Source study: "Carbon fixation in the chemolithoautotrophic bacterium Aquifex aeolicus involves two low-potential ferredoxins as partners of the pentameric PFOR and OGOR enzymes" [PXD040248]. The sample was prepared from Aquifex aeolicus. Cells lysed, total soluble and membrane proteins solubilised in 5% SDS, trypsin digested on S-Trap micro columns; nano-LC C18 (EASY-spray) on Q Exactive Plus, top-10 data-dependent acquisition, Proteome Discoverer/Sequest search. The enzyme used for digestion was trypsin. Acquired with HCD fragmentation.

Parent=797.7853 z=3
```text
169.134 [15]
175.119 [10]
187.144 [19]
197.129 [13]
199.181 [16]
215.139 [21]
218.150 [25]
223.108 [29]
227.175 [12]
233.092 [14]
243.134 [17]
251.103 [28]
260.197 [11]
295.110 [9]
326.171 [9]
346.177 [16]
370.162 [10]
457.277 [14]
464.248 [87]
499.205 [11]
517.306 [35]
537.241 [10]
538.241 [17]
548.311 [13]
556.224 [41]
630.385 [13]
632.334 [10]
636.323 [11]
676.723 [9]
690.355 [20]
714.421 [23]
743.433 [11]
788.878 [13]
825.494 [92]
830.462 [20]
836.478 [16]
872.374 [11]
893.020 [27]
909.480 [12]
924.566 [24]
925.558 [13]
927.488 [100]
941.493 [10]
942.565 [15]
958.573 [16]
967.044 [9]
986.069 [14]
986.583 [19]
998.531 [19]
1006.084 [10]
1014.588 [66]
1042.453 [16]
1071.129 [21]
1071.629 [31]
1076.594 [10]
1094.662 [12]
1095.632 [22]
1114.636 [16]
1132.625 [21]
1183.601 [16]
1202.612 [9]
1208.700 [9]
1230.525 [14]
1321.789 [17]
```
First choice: YSLGSVLNHVLLHQTVIGLEAK
Conf.: 99%
Modified residues: none
Calculated monoisotopic mass: 2390.3322 Da
Mass error: +0.8 ppm
Bond coverage: 14 of 21
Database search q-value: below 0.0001
Protein: Tryptophan synthase beta chain 2 (trpB2, O67409)
Location: 223-244
Species: Aquifex aeolicus
Measured neutral mass: 2390.334 Da
Fragment annotation:
mz,ion
218.150,y2
223.108,a2
233.092,b2-H2O
251.103,b2
346.177,b3-H2O
517.306,y5
548.311,y10(2+)
630.385,y6
676.723,y19(3+)
714.421,y20(3+)
743.433,y21(3+)
836.478,y15(2+)
893.020,y16(2+)
942.565,y17(2+)
958.573,y9
986.069,y18(2+)
1006.084,y19-NH3(2+)
1014.588,y19(2+)
1071.129,y20(2+)
1071.629,y20(2+)+i
1095.632,y10
1114.636,y21(2+)
1208.700,y11
1321.789,y12